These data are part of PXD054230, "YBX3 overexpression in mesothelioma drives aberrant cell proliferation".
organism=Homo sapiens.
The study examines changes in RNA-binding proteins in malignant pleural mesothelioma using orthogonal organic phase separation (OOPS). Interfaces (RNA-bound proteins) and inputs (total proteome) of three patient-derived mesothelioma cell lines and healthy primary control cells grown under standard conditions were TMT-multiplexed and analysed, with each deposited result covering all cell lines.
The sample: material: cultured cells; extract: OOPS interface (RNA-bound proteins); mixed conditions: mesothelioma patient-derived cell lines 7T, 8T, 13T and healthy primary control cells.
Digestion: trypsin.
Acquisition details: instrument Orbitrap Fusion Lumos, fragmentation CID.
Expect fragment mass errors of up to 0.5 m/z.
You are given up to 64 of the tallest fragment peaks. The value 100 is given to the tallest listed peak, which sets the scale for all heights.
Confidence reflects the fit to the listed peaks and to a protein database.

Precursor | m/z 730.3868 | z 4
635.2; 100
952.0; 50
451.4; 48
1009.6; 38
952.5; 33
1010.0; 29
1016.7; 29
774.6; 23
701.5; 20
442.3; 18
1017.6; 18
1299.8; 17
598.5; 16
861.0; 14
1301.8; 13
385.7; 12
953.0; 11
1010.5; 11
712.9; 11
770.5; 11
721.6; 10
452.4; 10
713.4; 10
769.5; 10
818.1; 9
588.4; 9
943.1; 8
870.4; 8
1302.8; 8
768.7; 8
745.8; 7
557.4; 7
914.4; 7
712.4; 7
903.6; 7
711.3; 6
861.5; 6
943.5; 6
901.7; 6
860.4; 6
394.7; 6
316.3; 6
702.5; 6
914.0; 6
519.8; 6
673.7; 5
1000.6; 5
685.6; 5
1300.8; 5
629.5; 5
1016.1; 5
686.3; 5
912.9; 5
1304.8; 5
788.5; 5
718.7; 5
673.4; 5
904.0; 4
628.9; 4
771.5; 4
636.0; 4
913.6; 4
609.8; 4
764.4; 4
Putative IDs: {"[TMTpro]-SPVISIDPPSSTVQQGQDASFK[TMTpro] + a sodium ion in place of a proton (+21.982 Da) (site open)": "weak"}
Observed mass: 2917.518 Da
Peak annotations: 451.4 is y1 | 452.4 is y1 isotope | 588.4 is b3 | 598.5 is y2 | 685.6 is y3 | 701.5 is b4 | 702.5 is b4 isotope | 770.5 is b5-H2O | 771.5 is b5-H2O isotope | 788.5 is b5 | 901.7 is b6 | 903.6 is y14++ | 943.1 is y15-H2O++ | 952.0 is y15++ | 1009.6 is y16++ | 1016.7 is b7 | 1017.6 is b7 isotope